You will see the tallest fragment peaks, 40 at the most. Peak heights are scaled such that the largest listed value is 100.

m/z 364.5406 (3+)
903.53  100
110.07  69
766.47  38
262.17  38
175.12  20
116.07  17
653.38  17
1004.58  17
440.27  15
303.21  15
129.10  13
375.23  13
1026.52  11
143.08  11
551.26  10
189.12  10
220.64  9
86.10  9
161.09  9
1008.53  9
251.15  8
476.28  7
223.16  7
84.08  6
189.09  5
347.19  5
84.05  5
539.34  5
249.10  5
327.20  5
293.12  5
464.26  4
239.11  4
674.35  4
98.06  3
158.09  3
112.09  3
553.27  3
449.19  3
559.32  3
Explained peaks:
y(1) +R	175.12
y(2) +K	303.21
y(3) +H	440.27
y(3)²⁺	220.64
y(4) +V	539.34
y(5) +N	653.38
y(5)²⁺	327.20
y(6) +L	766.47
y(7) +H	903.53
y(8) +T	1004.58
b(2) +ST	189.09
b(5) +HLN	553.27
y(1)-NH3	158.09
a(2)	161.09
internal HL-CO	223.16
internal TH	239.11
internal HL	251.15
internal HLNV	464.26
K-NH3 immonium	84.08
L/I immonium	86.10
H immonium	110.07
R-NH3 immonium	112.09
Suggested sequence: STHLNVHKR
Estimated probability: 0.99
Modified residues: none
Monoisotopic mass: 1090.5996 Da
Matched intensity: 69%
Backbone bonds with an ion: 8 of 8
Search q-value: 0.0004
From protein: Zinc finger protein 333 (ZNF333, Q96JL9)
Protein positions: 518-526
Observed mass: 1090.600 Da

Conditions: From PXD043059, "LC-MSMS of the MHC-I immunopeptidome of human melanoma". Sample from Homo sapiens. These are peptides measured without any protease digest. The data come from orbitrap.